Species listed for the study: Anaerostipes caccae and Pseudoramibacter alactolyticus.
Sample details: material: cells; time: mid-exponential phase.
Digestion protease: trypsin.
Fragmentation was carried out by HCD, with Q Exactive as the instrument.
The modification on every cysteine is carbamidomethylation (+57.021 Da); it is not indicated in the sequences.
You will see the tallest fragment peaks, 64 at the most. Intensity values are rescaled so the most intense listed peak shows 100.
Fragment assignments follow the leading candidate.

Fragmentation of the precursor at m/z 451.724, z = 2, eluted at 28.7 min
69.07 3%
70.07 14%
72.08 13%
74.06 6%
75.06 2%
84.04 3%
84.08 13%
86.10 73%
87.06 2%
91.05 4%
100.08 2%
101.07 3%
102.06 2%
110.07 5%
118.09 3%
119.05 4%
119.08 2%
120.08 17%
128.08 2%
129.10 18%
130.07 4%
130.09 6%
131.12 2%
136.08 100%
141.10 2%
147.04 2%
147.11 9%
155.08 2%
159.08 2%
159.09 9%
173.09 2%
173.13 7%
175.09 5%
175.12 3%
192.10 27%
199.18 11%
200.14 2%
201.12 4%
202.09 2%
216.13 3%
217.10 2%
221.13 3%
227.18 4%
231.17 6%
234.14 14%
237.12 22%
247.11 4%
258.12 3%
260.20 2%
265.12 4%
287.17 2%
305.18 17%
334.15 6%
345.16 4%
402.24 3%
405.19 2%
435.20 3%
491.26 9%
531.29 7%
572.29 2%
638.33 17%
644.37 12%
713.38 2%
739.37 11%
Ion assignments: y1 +K (147.11), y2 +S (234.14), y3 +A (305.18), y4 +W (491.26), y5 +F (638.33), y6 +T (739.37), b2 +YT (265.12), y1-H2O (129.10), y1-NH3 (130.09), y2-H2O (216.13), y3-H2O (287.17), b2-H2O (247.11), a2 (237.12), int(WA) (258.12), int(FW) (334.15), int(WAS) (345.16), int(FWA) (405.19), int(TFW) (435.20), immonium T (74.06), immonium K-NH3 (84.08), immonium F (120.08), immonium Y (136.08), immonium W (159.09)
First choice: YTFWASK
Posterior probability: 99%
Modified residues: none
Explained intensity: 54%
Bonds covered: 6 of 6
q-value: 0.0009
Protein match: Rubredoxin (HMP0721_2223, E6MJN8)
Neutral mass: 901.433 Da
Order taken from the database: none